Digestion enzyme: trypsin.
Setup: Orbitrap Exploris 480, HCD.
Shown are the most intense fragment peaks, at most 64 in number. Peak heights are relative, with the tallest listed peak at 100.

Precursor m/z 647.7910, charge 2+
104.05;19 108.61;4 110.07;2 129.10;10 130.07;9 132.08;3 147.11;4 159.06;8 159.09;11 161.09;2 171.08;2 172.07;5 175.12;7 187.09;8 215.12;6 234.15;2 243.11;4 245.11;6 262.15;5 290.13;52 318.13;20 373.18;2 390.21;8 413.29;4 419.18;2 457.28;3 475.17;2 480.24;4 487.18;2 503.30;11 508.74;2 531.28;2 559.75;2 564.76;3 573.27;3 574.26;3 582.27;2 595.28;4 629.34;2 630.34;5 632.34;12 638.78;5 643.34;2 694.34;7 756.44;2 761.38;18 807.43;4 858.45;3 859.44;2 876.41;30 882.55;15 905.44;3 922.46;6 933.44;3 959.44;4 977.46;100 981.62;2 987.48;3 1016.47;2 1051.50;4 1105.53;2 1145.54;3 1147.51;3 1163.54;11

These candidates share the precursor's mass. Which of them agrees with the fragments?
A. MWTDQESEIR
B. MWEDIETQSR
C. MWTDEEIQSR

C, i.e. MWTDEEIQSR. Compare the matched b and y ions: 8 for A, 7 for B and 12 for C.

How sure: 99%
Fragment annotation: 104.05 = imm. M; 159.09 = imm. W; 175.12 = y1; 262.15 = y2; 290.13 = a2; 318.13 = b2; 373.18 = y3-NH3; 390.21 = y3; 419.18 = b3; 475.17 = internal TDEE; 503.30 = y4; 573.27 = y9-H2O++; 582.27 = y9++; 632.34 = y5; 761.38 = y6; 876.41 = y7; 959.44 = y8-H2O; 977.46 = y8; 1145.54 = y9-H2O; 1163.54 = y9
Probable second peptide in the scan: GGGAEDIVDM[Oxidation]VSK [z=2] - 147.11 = y1; 172.07 = b3; 234.15 = y2; 243.11 = b4; 487.18 = b6; 595.28 = y5; 807.43 = y7; 922.46 = y8; 1051.50 = y9